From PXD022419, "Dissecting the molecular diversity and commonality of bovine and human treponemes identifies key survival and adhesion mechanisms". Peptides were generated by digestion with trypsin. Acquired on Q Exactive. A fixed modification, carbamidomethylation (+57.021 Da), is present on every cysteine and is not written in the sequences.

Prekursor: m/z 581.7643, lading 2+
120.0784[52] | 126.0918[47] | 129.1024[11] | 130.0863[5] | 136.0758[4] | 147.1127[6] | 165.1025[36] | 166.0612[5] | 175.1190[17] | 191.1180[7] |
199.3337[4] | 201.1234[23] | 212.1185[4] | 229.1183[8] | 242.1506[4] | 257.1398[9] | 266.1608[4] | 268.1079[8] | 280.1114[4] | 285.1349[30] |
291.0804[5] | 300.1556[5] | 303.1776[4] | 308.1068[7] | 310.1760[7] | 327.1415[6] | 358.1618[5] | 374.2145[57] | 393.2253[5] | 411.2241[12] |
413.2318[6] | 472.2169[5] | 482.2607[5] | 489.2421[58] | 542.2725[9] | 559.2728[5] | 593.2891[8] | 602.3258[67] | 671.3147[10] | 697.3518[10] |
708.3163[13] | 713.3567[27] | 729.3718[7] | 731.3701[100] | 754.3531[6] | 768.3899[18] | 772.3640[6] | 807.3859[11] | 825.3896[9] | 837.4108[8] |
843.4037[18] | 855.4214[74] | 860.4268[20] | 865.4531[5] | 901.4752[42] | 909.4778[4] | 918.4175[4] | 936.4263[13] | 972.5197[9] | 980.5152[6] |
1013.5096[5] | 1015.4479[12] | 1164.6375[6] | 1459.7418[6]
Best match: FCSANTATYK - 0.99
Theoretical neutral mass: 1161.5125 Da
Intensity explained: 18%
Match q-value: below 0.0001
Order not shown by the fragments: N5-T6
Annotation:
y1-H2O: 129.1024
y1-NH3: 130.0863
immonium Y: 136.0758
y1: 147.1127
a2: 280.1114
b2: 308.1068
y2: 310.1760
y3: 411.2241
y4: 482.2607
y6: 697.3518
y7: 768.3899
y8-H2O: 837.4108
y8: 855.4214
y9: 1015.4479